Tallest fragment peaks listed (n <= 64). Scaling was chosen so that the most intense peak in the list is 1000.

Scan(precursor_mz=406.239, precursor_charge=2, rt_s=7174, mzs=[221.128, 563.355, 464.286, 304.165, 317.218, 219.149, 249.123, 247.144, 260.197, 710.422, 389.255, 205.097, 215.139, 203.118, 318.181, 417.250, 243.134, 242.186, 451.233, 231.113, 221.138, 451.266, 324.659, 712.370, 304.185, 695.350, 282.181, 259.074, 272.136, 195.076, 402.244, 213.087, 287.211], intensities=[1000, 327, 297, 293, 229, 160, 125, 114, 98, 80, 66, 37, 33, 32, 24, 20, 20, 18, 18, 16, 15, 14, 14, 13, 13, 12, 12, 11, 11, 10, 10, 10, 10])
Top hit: TFVFGLK - 99%
Calculated mass: 810.4640 Da
Share of listed intensity explained: 91%
Backbone bonds with an ion: 5 of 6
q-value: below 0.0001
Protein: TonB-dependent receptor-related protein (CT0935, Q8KDV9)
Protein positions: 666-672
Organism: Chlorobaculum tepidum
Observed mass: 810.463 Da
Order not fixed by the main ion series: L6-K7
Interpreted peaks:
y(2)+	260.197
y(3)+	317.218
y(4)+	464.286
y(5)+	563.355
y(5)++	282.181
y(6)+	710.422
b(2)+	249.123
y(2)-H2O+	242.186
b(2)-H2O+	231.113
a(2)+	221.128
internal FG	205.097
internal FV-CO	219.149
internal FV	247.144
internal VFG	304.165
internal FGL	318.181
internal VFGL	417.250
internal FVFG	451.233

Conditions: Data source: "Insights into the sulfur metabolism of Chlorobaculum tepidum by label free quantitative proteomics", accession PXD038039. Source species: Chlorobaculum tepidum TLS. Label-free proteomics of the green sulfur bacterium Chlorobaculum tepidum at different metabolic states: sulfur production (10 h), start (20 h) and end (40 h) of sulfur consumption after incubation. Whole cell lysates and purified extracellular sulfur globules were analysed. Experimental condition: material: whole cell lysate; time: 20 hours post incubation. Protein digestion was performed with trypsin. Acquired with HCD fragmentation.